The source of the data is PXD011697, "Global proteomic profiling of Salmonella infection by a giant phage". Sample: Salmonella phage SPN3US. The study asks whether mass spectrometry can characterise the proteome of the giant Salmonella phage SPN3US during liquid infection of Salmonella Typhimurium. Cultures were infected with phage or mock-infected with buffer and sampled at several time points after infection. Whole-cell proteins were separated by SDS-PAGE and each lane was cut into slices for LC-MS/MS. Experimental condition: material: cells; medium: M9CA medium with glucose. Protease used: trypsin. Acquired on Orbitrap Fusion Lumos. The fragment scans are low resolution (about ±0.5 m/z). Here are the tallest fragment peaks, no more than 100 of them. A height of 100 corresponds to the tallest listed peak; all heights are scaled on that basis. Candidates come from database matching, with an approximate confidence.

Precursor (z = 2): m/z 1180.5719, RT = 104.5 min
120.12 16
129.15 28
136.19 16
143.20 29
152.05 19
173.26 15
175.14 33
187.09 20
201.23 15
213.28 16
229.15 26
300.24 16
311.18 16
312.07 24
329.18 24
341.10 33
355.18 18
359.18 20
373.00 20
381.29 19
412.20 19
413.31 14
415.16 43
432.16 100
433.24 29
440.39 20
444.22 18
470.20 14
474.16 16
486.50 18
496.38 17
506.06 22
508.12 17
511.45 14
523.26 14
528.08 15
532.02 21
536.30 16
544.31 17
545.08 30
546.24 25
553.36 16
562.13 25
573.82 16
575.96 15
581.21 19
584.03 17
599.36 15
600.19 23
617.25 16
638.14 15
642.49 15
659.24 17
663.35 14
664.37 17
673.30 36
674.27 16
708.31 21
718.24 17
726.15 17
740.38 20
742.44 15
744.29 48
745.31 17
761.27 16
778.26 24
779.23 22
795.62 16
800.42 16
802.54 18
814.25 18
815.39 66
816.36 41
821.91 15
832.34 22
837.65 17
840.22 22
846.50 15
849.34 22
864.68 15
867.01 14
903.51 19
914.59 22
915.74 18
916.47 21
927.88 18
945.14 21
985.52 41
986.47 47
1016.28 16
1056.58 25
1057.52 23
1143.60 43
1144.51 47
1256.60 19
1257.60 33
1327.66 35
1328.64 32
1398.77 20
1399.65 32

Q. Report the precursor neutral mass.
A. Taking the proton mass 1.00728 off the m/z and then multiplying by 2 gives 2359.129 Da.

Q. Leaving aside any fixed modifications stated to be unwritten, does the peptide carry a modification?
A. Yep: oxidation on M5 and carbamidomethylation on C22.

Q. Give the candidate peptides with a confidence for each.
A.
1) DANNM[Oxidation]TDALAALSAAVAAQLPC[Carbamidomethyl]R - 0.99

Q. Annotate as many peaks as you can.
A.
m/z 175.14: y1
m/z 432.16: y3
m/z 673.30: y5
m/z 744.29: y6
m/z 815.39: y7
m/z 914.59: y8
m/z 985.52: y9
m/z 1056.58: y10
m/z 1143.60: y11
m/z 1256.60: y12
m/z 1327.66: y13
m/z 664.37: y13^2+
m/z 1398.77: y14
m/z 187.09: b2
m/z 415.16: b4
m/z 562.13: b5
m/z 663.35: b6
m/z 778.26: b7
m/z 849.34: b8
m/z 761.27: b7-NH3
m/z 832.34: b8-NH3
m/z 1016.28: b10-NH3
m/z 545.08: b5-NH3 or y4
m/z 433.24: y3 M+1
m/z 674.27: y5 M+1
m/z 745.31: y6 M+1
m/z 816.36: y7 M+1
m/z 1328.64: y13 M+1

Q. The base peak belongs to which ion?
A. At m/z 432.16 the ion is y3, which denotes the last 3 residues (PCR), charge 1+.

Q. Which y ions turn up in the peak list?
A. y1, y3, y5, y6, y7, y8, y9, y10, y11, y12, y13 and y14.